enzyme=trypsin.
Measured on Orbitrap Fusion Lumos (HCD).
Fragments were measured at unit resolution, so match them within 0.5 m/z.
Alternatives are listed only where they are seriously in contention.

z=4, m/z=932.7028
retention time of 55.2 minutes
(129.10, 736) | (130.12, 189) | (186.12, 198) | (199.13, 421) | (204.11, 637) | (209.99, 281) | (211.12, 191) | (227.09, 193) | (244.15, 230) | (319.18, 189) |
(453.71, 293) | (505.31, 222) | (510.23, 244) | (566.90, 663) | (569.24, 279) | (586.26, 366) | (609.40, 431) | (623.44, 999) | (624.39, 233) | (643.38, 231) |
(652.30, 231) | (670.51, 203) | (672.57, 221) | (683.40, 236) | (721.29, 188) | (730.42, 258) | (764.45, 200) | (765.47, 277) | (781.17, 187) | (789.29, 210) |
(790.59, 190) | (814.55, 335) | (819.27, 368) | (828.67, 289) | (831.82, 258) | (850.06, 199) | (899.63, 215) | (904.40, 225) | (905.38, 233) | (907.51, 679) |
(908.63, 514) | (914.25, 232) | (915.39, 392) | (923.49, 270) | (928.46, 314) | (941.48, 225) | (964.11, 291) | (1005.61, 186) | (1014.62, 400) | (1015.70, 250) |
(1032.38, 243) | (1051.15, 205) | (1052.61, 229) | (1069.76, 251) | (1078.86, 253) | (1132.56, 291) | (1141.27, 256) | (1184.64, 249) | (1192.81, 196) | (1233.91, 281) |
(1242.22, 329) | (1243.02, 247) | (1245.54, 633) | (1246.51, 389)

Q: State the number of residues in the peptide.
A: The peptide has 32 residues.

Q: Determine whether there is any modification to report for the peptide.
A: Yes, report carbamidomethylation on C7.

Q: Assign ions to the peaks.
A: 204.11 -> y2 +GK, 319.18 -> y3 +D, 505.31 -> y4 +W, 652.30 -> y5 +F, 789.29 -> y6 +H, 904.40 -> y7 +D, 1032.38 -> y8 +Q, 730.42 -> y12^2, 1051.15 -> y18^2, 227.09 -> b2 +IL, 721.29 -> b6, 1132.56 -> b9 +C(cam)HN, 566.90 -> b9^2, 814.55 -> b14^2, 850.06 -> b15^2 +A, 907.51 -> b16^2 +D, 964.11 -> b17^2 +L, 1014.62 -> b18^2 +T, 1078.86 -> b19^2 +Q, 1192.81 -> b21^2 +ID, 129.10 -> y1-H2O, 186.12 -> y2-H2O, 1005.61 -> b18-H2O^2, 199.13 -> a2, 623.44 -> b10^2 or y10^2, 828.67 -> y22^3 or b22^3, 1242.22 -> y22^2 or b22^2, 1245.54 -> y10 or b10, 928.46 -> precursor-H2O^4

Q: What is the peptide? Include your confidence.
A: ILKDHNC(cam)HNLPEGVADLTQIDVNVQDHFWDGK
Match confidence: 99%

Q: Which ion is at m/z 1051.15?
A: For m/z 1051.15, the assignment is y18^2: the last 18 residues (ADLTQIDVNVQDHFWDGK), charge 2+.

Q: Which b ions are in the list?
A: b2, b6, b9, b14, b15, b16, b17, b18, b19 and b21.